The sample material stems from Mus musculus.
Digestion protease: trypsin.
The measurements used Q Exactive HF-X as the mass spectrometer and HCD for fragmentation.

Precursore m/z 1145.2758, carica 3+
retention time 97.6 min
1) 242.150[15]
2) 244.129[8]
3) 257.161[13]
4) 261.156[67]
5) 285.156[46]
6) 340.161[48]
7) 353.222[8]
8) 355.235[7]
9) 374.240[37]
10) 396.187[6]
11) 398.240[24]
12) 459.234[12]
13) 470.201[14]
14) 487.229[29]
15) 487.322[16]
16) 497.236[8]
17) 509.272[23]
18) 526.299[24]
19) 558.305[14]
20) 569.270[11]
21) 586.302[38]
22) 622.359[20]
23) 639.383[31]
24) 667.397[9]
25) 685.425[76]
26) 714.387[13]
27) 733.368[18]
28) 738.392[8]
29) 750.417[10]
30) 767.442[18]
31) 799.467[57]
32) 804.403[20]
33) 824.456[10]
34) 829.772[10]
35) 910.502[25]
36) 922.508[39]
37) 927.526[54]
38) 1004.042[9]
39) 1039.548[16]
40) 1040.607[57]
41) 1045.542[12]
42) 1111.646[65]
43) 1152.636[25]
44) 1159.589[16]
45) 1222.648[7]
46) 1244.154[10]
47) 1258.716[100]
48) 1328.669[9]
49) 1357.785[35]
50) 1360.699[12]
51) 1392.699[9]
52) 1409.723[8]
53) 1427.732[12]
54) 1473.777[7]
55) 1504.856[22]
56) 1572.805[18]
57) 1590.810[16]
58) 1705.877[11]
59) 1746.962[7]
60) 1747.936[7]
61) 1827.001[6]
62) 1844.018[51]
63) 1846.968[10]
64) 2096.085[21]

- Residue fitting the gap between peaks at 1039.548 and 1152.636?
  Taking the difference yields 113.088, in agreement with leucine or isoleucine (L/I), residue mass 113.084.

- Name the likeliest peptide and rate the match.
  GNILQIQGSQLSTSYPGGQFVFAIQNPTLINK
Posterior probability: 0.99

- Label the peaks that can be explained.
  y2 = 261.156; y3 = 374.240; y4 = 487.322; y6 = 685.425; y7 = 799.467; y8 = 927.526; y9 = 1040.607; y10 = 1111.646; y11 = 1258.716; y12 = 1357.785; y13 = 1504.856; y16 = 1746.962; y17 = 1844.018; y17++ = 922.508; y18++ = 1004.042; b3 = 285.156; b4 = 398.240; b5 = 526.299; b6 = 639.383; b7 = 767.442; b8 = 824.456; b10 = 1039.548; b11 = 1152.636; b15 = 1590.810; y2-NH3 = 244.129; y8-NH3 = 910.502; b5-NH3 = 509.272; b6-NH3 = 622.359; b7-NH3 = 750.417; b12-NH3 = 1222.648; b15-H2O = 1572.805; a3 = 257.161; internal-LQ = 242.150; internal-QNP = 340.161; internal-ILQ = 355.235; internal-PGGQF = 487.229; internal-PGGQFV = 586.302

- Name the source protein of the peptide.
  Transcription factor Sp2 (Sp2, Q9D2H6), residues 91 to 122.

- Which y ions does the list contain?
  y2, y3, y4, y6, y7, y8, y9, y10, y11, y12, y13, y16, y17 and y18.

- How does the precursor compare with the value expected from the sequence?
  Calculation gives m/z 1145.2753, hence an error of +0.4 ppm.